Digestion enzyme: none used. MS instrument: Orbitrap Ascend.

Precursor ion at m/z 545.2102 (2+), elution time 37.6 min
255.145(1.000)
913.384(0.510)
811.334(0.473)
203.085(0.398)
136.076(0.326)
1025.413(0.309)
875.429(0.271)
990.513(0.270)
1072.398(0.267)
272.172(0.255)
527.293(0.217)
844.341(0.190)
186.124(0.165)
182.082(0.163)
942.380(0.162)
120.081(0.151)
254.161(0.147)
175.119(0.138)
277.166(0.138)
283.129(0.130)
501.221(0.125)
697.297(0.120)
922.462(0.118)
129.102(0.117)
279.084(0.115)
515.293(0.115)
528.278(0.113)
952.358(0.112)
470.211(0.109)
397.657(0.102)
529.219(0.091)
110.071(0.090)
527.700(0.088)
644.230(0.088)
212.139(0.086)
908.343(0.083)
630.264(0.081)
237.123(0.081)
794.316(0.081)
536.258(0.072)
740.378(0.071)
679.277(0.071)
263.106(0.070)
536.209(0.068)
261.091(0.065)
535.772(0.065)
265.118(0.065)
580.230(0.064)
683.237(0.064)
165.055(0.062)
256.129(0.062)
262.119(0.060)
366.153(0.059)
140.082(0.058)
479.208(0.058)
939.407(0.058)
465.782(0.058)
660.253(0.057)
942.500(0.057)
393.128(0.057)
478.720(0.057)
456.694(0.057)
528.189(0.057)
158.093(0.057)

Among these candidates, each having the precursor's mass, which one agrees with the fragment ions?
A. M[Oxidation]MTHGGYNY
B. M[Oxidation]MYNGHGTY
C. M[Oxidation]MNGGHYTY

Option C. In terms of matched b and y ions, the counts are 6 for A, 6 for B and 9 for C.

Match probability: 90%
Lower-ranked matches: MM[Oxidation]NGGHYTY (10%)
What each peak is for the leading candidate: 110.071 -> immonium H; 136.076 -> immonium Y; 182.082 -> y1; 265.118 -> y2-H2O; 279.084 -> b2; 283.129 -> y2; 366.153 -> int. NGGH; 393.128 -> b3; 397.657 -> y7-NH3++; 536.209 -> precursor-H2O++; 580.230 -> b6-CH4SO; 644.230 -> b6; 697.297 -> y6; 794.316 -> y7-NH3; 811.334 -> y7; 844.341 -> b8-CH4SO; 908.343 -> b8; 942.380 -> y8